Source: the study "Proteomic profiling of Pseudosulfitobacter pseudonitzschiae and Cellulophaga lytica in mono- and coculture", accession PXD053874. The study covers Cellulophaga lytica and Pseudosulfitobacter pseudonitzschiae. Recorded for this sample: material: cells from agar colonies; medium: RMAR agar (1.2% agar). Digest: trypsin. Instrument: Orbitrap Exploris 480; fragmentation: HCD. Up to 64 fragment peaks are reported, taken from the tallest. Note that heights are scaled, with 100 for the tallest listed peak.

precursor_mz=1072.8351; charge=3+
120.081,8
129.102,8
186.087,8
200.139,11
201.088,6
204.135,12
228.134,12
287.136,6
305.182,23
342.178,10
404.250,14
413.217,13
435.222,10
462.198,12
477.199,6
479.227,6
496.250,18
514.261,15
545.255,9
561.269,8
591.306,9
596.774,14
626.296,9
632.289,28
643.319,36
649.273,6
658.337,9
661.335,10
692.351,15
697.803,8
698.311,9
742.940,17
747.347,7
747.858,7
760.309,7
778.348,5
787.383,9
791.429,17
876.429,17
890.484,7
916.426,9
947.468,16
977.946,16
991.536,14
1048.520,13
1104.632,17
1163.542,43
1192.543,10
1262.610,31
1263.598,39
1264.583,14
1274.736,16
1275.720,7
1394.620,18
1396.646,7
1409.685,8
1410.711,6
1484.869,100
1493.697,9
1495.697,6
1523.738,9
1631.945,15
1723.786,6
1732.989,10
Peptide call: VDDSKLEEFEAMVAENFVDTADEEVVTGK
Probability correct: 99%
Modifications: none
Formula: C138H214N32O54S
Intensity explained: 47%
Cleavages seen: 18 of 28
Source protein: Small ribosomal subunit protein bS1 (Celly_0178, F0RGI8)
Organism: Cellulophaga lytica
Stretches of unproven order: V1-K5, F9-E10, A14-E15, D22-V25, G28-K29
Fragment annotation:
y2 204.135
y3 305.182
y4 404.250
y8 876.429
y9 947.468
y10 1048.520
y11 1163.542
y12 1262.610
y13 1409.685
y14 1523.738
y16 1723.786
b5 545.255
b6 658.337
b7 787.383
b8 916.426
b10 1192.543
b10²⁺ 596.774
b11 1263.598
b11²⁺ 632.289
b12 1394.620
b12²⁺ 697.803
b13 1493.697
b13²⁺ 747.347
b17²⁺ 977.946
y1-H2O 129.102
EA internal 201.088
AENF internal 462.198
EFEA internal 477.199
imm F 120.081
b12²⁺ 13C 698.311